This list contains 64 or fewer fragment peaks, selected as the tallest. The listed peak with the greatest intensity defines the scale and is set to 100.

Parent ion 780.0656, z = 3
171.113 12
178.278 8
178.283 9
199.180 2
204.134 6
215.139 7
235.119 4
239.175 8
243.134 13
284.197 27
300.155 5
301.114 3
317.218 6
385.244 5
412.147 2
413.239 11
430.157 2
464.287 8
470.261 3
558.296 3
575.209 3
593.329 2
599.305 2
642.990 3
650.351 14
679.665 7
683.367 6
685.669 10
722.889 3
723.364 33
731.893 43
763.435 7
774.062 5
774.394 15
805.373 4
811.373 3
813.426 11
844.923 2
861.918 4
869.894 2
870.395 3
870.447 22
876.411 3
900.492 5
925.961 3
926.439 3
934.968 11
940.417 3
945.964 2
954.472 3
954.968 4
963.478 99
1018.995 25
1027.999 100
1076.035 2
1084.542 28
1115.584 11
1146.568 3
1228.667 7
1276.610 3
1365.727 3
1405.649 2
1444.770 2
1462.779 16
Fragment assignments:
- 204.134: y2 +GK
- 317.218: y3 +L
- 464.287: y4 +F
- 593.329: y5 +E
- 650.351: y6 +G
- 763.435: y7 +I
- 900.492: y8 +H
- 1115.584: y10 +SQ
- 558.296: y10(2+)
- 1228.667: y11 +L
- 1365.727: y12 +H
- 683.367: y12(2+)
- 1462.779: y13 +P
- 731.893: y13(2+)
- 813.426: y14(2+) +Y
- 870.447: y15(2+) +N
- 934.968: y16(2+) +E
- 963.478: y17(2+) +G
- 1027.999: y18(2+) +E
- 685.669: y18(3+)
- 1084.542: y19(2+) +I
- 723.364: y19(3+)
- 171.113: b2 +GL
- 284.197: b3 +I
- 413.239: b4 +E
- 470.261: b5 +G
- 599.305: b6 +E
- 876.411: b8 +NY
- 844.923: b15(2+)
- 1444.770: y13-H2O
- 722.889: y13-H2O(2+)
- 925.961: y16-H2O(2+)
- 954.472: y17-H2O(2+)
- 954.968: y17-NH3(2+)
- 1018.995: y18-H2O(2+)
- 1076.035: y19-NH3(2+)
- 385.244: a4
- 774.062: precursor-H2O(3+)
- 774.394: precursor-NH3(3+)
- 215.139: internal IE-CO
- 235.119: internal PH
- 243.134: internal IE
- 300.155: internal IEG
- 301.114: internal GEN
- 430.157: internal EGEN
Leading candidate: GLIEGENYPHLSQHIGEFLGK
Match probability: 0.99
Mods: none
Formula: C106H160N28O32
Theoretical neutral mass: 2337.1753 Da
Explained intensity: 89%
Bond coverage: 17 of 20
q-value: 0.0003
From protein: Methylthioribose kinase (mtnK, O31663)
Location: 126-146
Measured neutral mass: 2337.175 Da

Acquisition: Taxon: Bacillus subtilis subsp. subtilis str. 168. The sample: strain: 168; material: cells, soluble proteome; treatment: in-cell crosslinking with DSSO; extract: crosslinked peptides enriched by cation exchange and size exclusion chromatography. Cleaved with trypsin. Tandem mass spectra were obtained on Orbitrap Fusion Lumos.